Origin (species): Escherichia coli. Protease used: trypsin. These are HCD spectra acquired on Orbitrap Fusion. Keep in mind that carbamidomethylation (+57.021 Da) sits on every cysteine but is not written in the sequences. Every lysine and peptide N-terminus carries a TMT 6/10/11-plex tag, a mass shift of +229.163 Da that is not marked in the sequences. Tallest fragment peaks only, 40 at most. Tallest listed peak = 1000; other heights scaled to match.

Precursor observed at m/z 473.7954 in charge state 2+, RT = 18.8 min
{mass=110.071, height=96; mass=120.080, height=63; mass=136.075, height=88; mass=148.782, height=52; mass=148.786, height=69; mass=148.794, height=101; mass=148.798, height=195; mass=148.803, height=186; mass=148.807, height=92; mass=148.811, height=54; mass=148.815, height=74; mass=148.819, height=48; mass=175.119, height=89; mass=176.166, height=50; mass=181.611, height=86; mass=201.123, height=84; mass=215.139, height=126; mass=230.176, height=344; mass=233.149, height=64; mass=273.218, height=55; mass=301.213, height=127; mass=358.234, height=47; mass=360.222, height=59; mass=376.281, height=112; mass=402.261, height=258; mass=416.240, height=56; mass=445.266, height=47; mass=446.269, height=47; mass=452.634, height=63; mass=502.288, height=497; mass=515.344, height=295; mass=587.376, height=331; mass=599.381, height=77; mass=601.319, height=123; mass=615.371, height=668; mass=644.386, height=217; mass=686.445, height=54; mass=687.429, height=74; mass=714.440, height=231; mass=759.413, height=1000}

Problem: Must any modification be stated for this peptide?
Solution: The answer is no.

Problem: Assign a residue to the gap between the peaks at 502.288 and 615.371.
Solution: Gap 113.083: leucine or isoleucine (L/I), residue mass 113.084.

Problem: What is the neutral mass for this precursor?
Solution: Multiplying (m/z − 1.00728) by 2 gives a neutral mass of 945.576 Da.

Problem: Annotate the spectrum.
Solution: y2 +LT 233.149 | b3 +SAG 445.266 | b4 +G 502.288 | b5 +I 615.371 | b6 +V 714.440 | y2-18 215.139 | a5 587.376 | a6 686.445

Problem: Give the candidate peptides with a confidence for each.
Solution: SAGGIVLT
Confidence in the match: good
Not ruled out: none

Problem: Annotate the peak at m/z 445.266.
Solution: The ion b3 accounts for m/z 445.266: the first 3 residues (SAG), charge 1+.

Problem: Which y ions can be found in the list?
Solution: y2.